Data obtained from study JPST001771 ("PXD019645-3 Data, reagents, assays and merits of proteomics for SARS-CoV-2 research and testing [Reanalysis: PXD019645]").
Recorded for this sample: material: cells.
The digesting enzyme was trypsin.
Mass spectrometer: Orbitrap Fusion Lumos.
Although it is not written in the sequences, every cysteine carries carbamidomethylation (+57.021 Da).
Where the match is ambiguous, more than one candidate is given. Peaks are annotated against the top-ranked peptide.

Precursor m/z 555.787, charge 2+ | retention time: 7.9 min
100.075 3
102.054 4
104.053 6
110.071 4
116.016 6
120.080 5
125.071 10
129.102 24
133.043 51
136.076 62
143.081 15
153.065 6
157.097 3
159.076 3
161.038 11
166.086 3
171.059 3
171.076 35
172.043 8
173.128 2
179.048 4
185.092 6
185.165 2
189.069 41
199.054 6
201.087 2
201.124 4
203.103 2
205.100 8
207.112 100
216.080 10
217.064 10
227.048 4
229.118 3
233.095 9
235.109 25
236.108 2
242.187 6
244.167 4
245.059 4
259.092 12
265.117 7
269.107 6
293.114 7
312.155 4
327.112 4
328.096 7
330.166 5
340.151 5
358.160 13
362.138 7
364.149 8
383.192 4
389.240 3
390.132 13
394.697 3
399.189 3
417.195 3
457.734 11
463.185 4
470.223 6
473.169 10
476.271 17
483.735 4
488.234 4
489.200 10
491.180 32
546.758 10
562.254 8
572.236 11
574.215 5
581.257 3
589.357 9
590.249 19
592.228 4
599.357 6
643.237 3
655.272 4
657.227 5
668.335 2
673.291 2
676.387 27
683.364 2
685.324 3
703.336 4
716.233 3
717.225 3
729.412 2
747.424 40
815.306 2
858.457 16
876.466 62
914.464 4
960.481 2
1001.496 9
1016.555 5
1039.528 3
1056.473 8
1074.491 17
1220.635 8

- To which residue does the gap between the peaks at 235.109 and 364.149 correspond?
  The gap is 129.040, which matches glutamate (E), residue mass 129.043.

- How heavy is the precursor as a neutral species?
  The calculation (m/z − 1.00728) × 2 returns 1109.559 Da.

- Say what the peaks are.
  imm(E) (102.054), y1-H2O (129.102), imm(Y) (136.076), a2 (207.112), b2 (235.109), y2-H2O (242.187), int(LSE-H2O) (312.155), int(LSE) (330.166), b3 (364.149), y3 (389.240), int(SLSE) (417.195), y4 (476.271), y5 (589.357), y6 (676.387), y7-H2O (729.412), y7 (747.424), y8-H2O (858.457), y8 (876.466), y9 (1039.528)

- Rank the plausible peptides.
  AYEASLSEIK - very high, 99%